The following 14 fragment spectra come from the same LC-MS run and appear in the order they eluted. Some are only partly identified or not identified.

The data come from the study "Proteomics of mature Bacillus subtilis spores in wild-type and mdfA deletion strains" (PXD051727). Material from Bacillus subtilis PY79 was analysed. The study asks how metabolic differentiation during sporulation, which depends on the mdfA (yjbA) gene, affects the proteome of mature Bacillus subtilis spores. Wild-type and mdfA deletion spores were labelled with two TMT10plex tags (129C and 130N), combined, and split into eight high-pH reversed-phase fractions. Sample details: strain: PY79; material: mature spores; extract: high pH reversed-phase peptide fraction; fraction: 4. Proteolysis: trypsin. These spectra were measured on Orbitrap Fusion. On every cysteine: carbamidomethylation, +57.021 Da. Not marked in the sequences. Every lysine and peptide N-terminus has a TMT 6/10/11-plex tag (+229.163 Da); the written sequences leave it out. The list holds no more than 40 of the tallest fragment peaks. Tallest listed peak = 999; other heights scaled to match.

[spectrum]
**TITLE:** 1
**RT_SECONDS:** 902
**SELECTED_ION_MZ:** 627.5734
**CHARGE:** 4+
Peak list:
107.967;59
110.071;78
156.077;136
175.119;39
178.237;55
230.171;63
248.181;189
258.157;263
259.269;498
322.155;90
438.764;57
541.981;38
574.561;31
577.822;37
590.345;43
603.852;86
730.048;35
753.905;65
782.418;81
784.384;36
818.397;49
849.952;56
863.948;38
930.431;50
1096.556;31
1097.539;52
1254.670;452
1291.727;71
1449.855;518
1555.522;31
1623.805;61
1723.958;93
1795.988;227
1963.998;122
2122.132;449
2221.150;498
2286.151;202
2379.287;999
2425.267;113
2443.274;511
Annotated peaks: 175.12 (y1); 322.16 (y2); 438.76 (b4++); 1449.86 (b7); 541.98 (b9+++); 258.16 (y2-CH4SO); 2122.13 (b14-CH4SO); 230.17 (cleaved tag)
Assignment: SKSDKTDSSTAM(ox)QDM(ox)R
Probability correct: 0.70
Neutral mass: 2506.264 Da

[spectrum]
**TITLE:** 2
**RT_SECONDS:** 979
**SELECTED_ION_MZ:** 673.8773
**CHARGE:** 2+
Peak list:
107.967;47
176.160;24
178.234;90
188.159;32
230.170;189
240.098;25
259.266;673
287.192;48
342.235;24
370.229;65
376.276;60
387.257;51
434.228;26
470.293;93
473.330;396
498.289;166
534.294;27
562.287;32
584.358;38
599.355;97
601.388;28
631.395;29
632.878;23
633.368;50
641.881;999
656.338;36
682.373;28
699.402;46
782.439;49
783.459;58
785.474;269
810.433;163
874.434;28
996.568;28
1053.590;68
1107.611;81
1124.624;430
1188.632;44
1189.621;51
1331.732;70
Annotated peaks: 376.28 (y1); 473.33 (y2); 287.19 (b1); 874.43 (b6); 230.17 (cleaved tag)
Assignment: GELANCPK
Probability correct: 0.65
Neutral mass: 1345.740 Da

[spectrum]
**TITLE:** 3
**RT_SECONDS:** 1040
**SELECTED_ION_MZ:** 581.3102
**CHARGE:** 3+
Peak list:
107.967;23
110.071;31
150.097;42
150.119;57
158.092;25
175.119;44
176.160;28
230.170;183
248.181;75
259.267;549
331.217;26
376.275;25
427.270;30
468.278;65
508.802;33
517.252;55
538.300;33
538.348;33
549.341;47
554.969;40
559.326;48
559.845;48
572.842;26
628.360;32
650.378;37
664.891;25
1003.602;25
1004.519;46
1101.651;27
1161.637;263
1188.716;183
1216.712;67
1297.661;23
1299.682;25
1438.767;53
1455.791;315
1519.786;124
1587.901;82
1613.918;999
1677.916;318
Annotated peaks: 175.12 (y1); 427.27 (b3++); 508.80 (b4++); 559.33 (b5++); 1216.71 (b6); 158.09 (y1-NH3); 331.22 (a1); 468.28 (a2); 1188.72 (a6); 110.07 (immonium H); 230.17 (cleaved tag)
Assignment: EHKYTVM(ox)M(ox)GR
Probability correct: 0.80
Neutral mass: 1740.909 Da

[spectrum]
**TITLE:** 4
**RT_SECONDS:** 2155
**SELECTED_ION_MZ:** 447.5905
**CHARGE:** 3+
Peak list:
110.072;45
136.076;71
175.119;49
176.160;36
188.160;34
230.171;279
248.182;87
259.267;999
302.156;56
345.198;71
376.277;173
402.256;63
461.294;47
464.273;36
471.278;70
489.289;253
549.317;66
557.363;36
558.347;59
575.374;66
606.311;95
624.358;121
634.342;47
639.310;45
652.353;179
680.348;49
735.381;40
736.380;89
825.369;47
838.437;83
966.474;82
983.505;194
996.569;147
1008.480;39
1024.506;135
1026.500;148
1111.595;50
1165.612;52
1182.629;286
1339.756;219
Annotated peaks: nothing assigned
Assignment: unassigned
Neutral mass: 1339.750 Da

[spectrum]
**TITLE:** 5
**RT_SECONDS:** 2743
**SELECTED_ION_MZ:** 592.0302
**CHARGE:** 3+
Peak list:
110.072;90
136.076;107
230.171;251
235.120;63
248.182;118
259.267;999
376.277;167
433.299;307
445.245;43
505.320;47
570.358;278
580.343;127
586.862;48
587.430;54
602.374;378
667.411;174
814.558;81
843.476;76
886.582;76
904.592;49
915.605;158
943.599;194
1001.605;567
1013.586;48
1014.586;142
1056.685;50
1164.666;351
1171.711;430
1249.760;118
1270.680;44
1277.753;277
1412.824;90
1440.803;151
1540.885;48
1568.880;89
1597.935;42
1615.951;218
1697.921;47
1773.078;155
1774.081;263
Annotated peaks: 376.28 (y1); 505.32 (y2); 602.37 (y3); 587.43 (b1); 814.56 (b3); 943.60 (b4); 1056.69 (b5); 1171.71 (b6); 915.61 (a4); 1773.08 (precursor); 230.17 (cleaved tag); 1774.08 (precursor M+1)
Assignment: KLNELDPEK via the M+1 peak
Probability correct: 0.90
Modifications: only the fixed ones
Formula: C71[13C]12H140N15[15N]3O23
Matched intensity: 32%
Neutral mass: 1773.069 Da (M+1 peak)
Looks chimeric with: EGLKDYLYQEPHGK [z=4] - 433.30 (y2); 570.36 (y3); 667.41 (y4); 886.58 (b4); 1001.61 (b5); 1164.67 (b6); 1277.75 (b7); 1568.88 (b9); 1697.92 (b10)

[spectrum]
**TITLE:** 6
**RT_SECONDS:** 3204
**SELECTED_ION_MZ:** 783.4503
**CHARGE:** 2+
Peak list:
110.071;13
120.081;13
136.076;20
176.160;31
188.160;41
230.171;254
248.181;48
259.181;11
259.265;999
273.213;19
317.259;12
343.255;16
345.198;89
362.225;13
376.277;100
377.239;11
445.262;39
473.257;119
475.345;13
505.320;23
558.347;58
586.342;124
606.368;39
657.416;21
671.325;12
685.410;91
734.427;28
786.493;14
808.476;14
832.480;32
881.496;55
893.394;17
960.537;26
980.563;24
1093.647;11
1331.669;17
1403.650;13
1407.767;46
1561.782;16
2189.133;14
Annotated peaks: 376.28 (y1); 505.32 (y2); 881.50 (y5); 980.56 (y6); 343.26 (b1); 586.34 (b3); 685.41 (b4); 558.35 (a3); 657.42 (a4); 136.08 (immonium Y); 230.17 (cleaved tag)
Assignment: LDQVVYNEK
Probability correct: 0.80
Neutral mass: 1564.886 Da

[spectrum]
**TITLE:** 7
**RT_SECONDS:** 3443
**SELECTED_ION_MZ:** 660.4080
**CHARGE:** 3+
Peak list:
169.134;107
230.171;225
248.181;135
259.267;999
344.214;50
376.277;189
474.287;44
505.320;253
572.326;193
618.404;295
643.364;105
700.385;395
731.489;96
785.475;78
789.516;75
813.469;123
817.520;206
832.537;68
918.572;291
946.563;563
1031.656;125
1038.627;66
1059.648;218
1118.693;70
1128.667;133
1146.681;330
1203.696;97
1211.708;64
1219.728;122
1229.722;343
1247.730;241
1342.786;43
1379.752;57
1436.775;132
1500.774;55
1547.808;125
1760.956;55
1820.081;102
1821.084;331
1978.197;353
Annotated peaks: 376.28 (y1); 505.32 (y2); 618.40 (y3); 731.49 (y4); 832.54 (y5); 817.52 (b3); 946.56 (b4); 1059.65 (b5); 1146.68 (b6); 1247.73 (b7); 1128.67 (b6-H2O); 1229.72 (b7-H2O); 918.57 (a4); 1031.66 (a5); 1219.73 (a7); 230.17 (cleaved tag)
Assignment: KTEEISTIIEK via the M+1 peak
Probability correct: 0.90
Modifications: only the fixed ones
Formula: C80[13C]12H159N16[15N]3O27
Matched intensity: 49%
Neutral mass: 1978.202 Da (M+1 peak)

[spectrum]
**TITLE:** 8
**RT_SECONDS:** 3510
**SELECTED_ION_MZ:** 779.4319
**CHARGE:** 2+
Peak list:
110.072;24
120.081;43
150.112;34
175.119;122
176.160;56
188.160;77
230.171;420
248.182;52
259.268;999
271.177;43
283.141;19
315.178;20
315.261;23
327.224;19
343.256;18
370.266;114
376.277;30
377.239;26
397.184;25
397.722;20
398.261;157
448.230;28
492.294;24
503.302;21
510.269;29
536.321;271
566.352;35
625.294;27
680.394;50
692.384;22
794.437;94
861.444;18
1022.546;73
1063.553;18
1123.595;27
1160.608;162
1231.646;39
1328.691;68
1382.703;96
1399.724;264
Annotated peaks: nothing assigned
Assignment: none found
Neutral mass: 1556.849 Da

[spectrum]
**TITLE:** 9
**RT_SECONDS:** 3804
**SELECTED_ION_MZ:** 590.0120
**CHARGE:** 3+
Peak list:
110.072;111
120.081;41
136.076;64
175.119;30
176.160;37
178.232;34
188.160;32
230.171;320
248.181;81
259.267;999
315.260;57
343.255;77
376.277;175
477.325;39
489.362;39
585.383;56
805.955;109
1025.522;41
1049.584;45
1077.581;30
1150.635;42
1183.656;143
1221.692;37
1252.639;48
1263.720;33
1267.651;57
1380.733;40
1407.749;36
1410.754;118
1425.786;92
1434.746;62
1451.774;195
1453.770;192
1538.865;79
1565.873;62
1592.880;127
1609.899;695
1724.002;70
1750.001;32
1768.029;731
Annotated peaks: nothing assigned
Assignment: unidentified
Neutral mass: 1767.014 Da

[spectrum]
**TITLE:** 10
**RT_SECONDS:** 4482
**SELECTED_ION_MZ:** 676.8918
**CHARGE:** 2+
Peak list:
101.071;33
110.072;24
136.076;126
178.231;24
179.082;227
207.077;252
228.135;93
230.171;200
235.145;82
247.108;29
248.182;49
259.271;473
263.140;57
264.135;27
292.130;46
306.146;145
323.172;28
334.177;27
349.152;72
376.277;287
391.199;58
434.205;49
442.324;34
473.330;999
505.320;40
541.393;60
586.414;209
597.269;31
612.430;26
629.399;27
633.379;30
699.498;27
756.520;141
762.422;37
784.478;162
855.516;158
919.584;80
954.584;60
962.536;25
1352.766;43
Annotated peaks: nothing assigned
Assignment: not identified
Neutral mass: 1351.769 Da

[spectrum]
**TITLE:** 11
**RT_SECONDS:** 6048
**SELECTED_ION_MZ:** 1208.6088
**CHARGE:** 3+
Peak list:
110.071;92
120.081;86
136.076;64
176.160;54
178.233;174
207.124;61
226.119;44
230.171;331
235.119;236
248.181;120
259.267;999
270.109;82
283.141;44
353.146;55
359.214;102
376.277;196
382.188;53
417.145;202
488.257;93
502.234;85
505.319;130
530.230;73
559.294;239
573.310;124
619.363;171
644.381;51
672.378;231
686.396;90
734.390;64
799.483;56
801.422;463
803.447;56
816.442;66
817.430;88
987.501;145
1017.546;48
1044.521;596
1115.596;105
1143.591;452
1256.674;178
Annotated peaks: 376.28 (y1); 505.32 (y2); 619.36 (y3); 359.21 (b1); 488.26 (b2); 559.29 (b3); 672.38 (b4); 801.42 (b5); 987.50 (b6); 1044.52 (b7); 1143.59 (b8); 644.38 (a4); 1115.60 (a8); 207.12 (internal-PH-CO); 235.12 (internal-PH); 270.11 (internal-PGD); 382.19 (internal-PHF); 110.07 (immonium H); 120.08 (immonium F); 230.17 (cleaved tag)
Assignment: EEALEWGVFPGDMIVPHFEFTVMNNEK
Probability correct: 0.90
Modifications: only the fixed ones
Formula: C161[13C]8H249N35[15N]2O47S2
Error: +4.5 ppm
Matched intensity: 59%
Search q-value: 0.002
Neutral mass: 3622.805 Da

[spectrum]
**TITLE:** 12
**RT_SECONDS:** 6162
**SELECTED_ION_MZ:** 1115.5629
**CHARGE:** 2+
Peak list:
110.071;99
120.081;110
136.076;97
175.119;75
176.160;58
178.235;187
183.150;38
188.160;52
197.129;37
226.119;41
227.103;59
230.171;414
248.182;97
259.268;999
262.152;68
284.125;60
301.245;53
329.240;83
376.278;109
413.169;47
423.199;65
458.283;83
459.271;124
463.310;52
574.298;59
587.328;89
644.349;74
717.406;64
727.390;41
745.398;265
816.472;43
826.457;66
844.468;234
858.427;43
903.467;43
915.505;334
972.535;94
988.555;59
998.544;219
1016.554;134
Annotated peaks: nothing assigned
Assignment: unidentified
Neutral mass: 2229.111 Da

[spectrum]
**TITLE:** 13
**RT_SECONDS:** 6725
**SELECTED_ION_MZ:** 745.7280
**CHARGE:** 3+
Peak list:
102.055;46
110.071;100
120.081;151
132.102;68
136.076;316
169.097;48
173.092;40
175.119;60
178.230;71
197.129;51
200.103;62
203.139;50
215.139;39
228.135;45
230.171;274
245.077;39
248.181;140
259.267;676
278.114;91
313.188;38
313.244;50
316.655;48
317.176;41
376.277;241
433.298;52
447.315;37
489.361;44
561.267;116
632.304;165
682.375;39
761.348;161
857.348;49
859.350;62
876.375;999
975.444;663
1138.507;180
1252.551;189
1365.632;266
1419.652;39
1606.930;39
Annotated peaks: nothing assigned
Assignment: no reliable match
Neutral mass: 2234.162 Da
Some peaks fit a peptide that may have been co-isolated: GCNAEDVYNLALITAAQAL [z=3] - 132.10 (y1); 203.14 (y2); 561.27 (b3); 632.30 (b4); 761.35 (b5); 876.38 (b6); 975.44 (b7); 1138.51 (b8); 1252.55 (b9); 1365.63 (b10)

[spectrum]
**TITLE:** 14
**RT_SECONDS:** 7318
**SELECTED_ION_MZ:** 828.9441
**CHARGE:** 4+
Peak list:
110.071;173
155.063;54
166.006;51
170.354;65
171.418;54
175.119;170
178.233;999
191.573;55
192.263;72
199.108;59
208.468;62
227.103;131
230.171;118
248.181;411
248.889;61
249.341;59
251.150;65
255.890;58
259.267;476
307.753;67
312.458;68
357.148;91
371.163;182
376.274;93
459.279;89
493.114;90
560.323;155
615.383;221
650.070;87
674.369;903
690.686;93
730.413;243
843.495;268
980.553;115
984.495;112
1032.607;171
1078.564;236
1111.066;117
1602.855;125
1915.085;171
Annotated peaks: nothing assigned
Assignment: unassigned
Neutral mass: 3311.747 Da